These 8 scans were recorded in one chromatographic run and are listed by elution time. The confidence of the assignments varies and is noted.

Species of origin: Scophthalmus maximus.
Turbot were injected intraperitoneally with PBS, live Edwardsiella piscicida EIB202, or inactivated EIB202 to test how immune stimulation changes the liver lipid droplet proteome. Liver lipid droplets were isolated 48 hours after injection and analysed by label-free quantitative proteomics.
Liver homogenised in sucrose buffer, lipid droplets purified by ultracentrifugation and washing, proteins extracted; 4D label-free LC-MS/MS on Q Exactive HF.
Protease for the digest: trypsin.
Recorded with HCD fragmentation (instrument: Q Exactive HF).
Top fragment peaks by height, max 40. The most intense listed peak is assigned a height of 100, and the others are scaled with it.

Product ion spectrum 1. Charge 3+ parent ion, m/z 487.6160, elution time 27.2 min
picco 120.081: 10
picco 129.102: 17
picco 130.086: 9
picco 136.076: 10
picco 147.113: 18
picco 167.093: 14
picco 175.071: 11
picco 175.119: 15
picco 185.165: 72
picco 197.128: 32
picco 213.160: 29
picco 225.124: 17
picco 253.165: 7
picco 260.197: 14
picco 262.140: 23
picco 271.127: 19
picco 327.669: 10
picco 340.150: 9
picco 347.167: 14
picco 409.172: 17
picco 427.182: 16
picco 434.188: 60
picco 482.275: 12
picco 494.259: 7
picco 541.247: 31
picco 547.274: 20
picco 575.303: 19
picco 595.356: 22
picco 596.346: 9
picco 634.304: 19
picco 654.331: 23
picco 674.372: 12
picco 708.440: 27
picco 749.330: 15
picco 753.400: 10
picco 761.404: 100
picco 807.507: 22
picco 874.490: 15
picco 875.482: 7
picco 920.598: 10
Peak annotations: y1 +R (175.119), y3 +GD (347.167), y4 +H[+57.0215] (541.247), y4^2+ (271.127), y5 +I (654.331), y5^2+ (327.669), y6 +V (753.400), y11^2+ (674.372), b4 (482.275), b5 +I (595.356), b6 +L (708.440), b7 +V (807.507), b8 +I (920.598), b2-17 (253.165)
Sequences that fit:
1. LRPDILVIH[+57.0215]GDR (confidence 75%)
Measured neutral mass: 1459.826 Da

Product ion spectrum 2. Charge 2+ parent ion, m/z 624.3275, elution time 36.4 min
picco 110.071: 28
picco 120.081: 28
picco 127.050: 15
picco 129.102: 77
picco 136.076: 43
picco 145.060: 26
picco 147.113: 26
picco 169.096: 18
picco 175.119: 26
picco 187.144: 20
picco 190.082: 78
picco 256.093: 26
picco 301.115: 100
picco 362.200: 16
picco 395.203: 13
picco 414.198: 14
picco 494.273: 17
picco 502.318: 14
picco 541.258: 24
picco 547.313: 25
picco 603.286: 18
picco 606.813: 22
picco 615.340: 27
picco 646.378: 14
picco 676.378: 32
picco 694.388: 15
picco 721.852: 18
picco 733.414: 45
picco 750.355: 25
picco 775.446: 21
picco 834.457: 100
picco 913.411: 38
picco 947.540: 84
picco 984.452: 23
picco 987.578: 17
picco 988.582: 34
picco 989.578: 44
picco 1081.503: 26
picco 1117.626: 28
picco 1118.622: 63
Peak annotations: y1 +K (147.113), y5 (547.313), y6 +V (646.378), y7 +S (733.414), y8 +T (834.457), y9 +L (947.540), b2 +[+57.0215]-DQ (301.115), b3 +L (414.198), y1-18 (129.102), a1 (145.060)
Sequences that fit:
1. [+57.0215]-DQLTSVSEALK (confidence 65%)
2. D[+57.0215]QLTSVSEALK (confidence 5%)
Measured neutral mass: 1246.640 Da

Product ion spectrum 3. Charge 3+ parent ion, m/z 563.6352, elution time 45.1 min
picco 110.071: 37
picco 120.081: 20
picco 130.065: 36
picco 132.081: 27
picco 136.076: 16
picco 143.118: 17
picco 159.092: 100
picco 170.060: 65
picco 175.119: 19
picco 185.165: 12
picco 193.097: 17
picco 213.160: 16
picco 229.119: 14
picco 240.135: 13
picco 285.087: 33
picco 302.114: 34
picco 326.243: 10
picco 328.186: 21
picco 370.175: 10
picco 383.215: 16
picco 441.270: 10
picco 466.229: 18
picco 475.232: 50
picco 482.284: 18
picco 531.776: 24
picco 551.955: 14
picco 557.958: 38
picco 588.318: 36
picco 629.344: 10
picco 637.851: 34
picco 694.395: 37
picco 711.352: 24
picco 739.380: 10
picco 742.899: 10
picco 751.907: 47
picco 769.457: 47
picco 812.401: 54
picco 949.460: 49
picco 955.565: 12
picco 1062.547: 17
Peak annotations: y1 +R (175.119), y3 +HA (383.215), y4 +V (482.284), y6 +ND (711.352), y7 +T (812.401), y8 +H (949.460), y8^2+ (475.232), y9 +L (1062.547), y9^2+ (531.776), y10^2+ +L (588.318), y11^2+ +V (637.851), y12^2+ +L (694.395), y13^2+ +D (751.907), b2 +WD (302.114), y8-18^2+ (466.229), y11-17^2+ (629.344), y13-18^2+ (742.899), p-17^3+ (557.958), int(LV-28) (185.165), int(LV) (213.160), int(DL) (229.119), int(LVL) (326.243), int(DLV) (328.186), int(DLVL) (441.270), H immonium (110.071), W immonium (159.092)
Sequences that fit:
1. WDLVLLHTNDVHAR (confidence 99%)
Molecular formula: C76H117N23O21
Monoisotopic mass: 1687.8794 Da
Measured neutral mass: 1687.884 Da

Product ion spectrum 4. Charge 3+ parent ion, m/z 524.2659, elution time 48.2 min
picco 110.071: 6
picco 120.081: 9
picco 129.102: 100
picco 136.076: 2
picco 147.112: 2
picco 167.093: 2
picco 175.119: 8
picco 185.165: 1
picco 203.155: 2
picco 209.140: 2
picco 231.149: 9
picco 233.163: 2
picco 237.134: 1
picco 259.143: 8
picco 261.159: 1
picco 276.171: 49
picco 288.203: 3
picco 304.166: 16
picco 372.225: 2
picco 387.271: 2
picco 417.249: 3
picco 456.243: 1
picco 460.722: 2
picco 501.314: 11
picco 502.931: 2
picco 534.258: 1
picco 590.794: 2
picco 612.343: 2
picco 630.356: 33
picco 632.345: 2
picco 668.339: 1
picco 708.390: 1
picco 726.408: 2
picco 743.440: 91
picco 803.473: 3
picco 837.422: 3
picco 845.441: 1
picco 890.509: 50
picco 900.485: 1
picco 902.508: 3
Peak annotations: y1 +K (147.112), y6 (845.441), b2 +HV (237.134), b7^2+ (460.722), b8^2+ +F (534.258), b9^2+ +L (590.794), y1-18 (129.102), a2 (209.140), p-64^3+ (502.931), H immonium (110.071), F immonium (120.081)
Sequences that fit:
1. HVDNFLH[+57.0215]FLM[+15.9949]PK (confidence 40%)
Measured neutral mass: 1569.776 Da

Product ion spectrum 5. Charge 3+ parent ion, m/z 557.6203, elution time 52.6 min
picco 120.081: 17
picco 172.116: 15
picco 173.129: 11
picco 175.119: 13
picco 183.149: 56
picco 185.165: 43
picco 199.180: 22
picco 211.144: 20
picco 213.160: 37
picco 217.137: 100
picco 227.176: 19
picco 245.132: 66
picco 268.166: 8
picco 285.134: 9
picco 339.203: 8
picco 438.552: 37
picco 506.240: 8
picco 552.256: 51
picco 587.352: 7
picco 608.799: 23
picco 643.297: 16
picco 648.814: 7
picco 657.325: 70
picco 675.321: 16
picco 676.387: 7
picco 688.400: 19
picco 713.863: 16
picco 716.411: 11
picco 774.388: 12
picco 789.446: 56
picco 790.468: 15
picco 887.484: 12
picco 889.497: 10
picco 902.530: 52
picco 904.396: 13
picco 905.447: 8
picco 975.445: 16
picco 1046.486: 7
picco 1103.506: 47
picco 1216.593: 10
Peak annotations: y1 +R (175.119), y4 +EAM (506.240), y5 +H (643.297), y8 +ANF (975.445), y9 +A (1046.486), y10 +G (1103.506), y10^2+ (552.256), y11 +I (1216.593), y11^2+ (608.799), y12^2+ +P (657.325), y12^3+ (438.552), y13^2+ +L (713.863), b2 +MI (245.132), y12-17^2+ (648.814), a2 (217.137), int(LP-28) (183.149), int(IL-28) (199.180), int(LP) (211.144), int(IL) (227.176), int(PIG) (268.166), int(FH) (285.134), int(PIGA) (339.203), F immonium (120.081)
Sequences that fit:
1. MILPIGAANFHEAMR (confidence 99%)
Molecular formula: C74H119N21O19S2
Monoisotopic mass: 1669.8433 Da
Measured neutral mass: 1669.839 Da

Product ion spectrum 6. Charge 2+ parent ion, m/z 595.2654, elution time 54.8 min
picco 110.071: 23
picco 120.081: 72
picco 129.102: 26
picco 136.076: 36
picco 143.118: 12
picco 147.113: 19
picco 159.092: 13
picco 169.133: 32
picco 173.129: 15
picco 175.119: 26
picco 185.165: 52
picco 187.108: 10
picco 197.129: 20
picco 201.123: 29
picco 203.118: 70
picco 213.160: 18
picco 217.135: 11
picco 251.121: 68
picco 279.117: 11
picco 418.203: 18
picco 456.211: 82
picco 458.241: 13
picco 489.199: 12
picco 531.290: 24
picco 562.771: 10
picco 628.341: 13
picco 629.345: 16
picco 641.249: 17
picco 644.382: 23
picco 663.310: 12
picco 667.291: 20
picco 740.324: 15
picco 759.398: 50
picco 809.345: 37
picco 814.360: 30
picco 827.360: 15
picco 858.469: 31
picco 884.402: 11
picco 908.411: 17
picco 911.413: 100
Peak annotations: y1 +K (147.113), y5 (667.291), y6 +F (814.360), y7 +P (911.413), y7^2+ (456.211), b2 +FM (279.117), y1-18 (129.102), a2 (251.121), int(PFDE) (489.199), F immonium (120.081)
Sequences that fit:
1. FMPFDEFEK (confidence 98%)
Molecular formula: C57H76N10O16S
Monoisotopic mass: 1188.5161 Da
Measured neutral mass: 1188.516 Da

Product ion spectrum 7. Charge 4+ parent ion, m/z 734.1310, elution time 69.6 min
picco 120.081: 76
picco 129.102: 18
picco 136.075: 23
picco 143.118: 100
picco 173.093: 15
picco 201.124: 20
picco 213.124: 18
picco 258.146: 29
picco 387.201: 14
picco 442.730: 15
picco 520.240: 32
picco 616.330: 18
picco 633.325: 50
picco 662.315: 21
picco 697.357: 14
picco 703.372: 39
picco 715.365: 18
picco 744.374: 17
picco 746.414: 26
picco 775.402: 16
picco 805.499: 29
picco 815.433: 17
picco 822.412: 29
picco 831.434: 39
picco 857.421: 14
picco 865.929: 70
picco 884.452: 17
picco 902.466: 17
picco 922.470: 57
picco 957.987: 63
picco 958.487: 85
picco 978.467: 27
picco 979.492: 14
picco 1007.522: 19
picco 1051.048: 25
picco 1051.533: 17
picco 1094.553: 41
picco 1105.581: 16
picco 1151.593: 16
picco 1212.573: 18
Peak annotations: y7 (805.499), y15^2+ (822.412), y16^2+ +S (865.929), y17^2+ +L (922.470), y18^2+ +A (957.987), y19^2+ +V (1007.522), y20^2+ +S (1051.048), y21^2+ +S (1094.553), b2 +[+57.0215]-IS (258.146), b4 +FD (520.240), b5 +L (633.325), b6 +L (746.414), y1-18 (129.102), y16-17^2+ (857.421), b3-18 (387.201), b7-18 (815.433), b8-18 (902.466), a1 (143.118), int(LS) (201.124), F immonium (120.081), y18^2+ M+1 (958.487)
Sequences that fit:
1. [+57.0215]-ISFDLLSSVALSGTNHEGDQPPHLTLK (confidence 25%)
Measured neutral mass: 2932.495 Da

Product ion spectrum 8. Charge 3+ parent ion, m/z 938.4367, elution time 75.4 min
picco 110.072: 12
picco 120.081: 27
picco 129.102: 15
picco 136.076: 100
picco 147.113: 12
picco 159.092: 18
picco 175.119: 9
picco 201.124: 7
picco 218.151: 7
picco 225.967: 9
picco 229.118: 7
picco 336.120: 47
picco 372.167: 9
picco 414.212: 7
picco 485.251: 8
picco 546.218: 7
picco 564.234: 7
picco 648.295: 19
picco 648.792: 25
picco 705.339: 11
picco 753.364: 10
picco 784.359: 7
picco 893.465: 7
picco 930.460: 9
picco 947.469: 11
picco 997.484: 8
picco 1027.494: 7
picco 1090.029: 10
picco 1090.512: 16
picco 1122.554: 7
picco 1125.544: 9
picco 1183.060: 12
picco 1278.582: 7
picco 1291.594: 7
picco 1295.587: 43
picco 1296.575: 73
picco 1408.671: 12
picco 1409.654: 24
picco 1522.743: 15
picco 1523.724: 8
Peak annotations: y1 +K (147.113), y2 +A (218.151), y6 (648.295), y12 (1296.575), y12^2+ (648.792), y13 +L (1409.654), y13^2+ (705.339), y14 +I (1522.743), y17^2+ +ANW (947.469), y20^2+ +GEV (1090.029), y21^2+ +A (1125.544), y22^2+ +D (1183.060), b3 +DGY (336.120), b5 +LD (564.234), y1-18 (129.102), y2-17 (201.124), y12-18 (1278.582), y14-17^2+ (753.364), b5-18 (546.218), int(LD) (229.118), int(ANW) (372.167), int(ANWI) (485.251), H immonium (110.072), Y immonium (136.076), W immonium (159.092)
Sequences that fit:
1. DGYLDAGEVANWILPGEIDHADN[+0.9840]EAK (confidence 65%)
Measured neutral mass: 2812.288 Da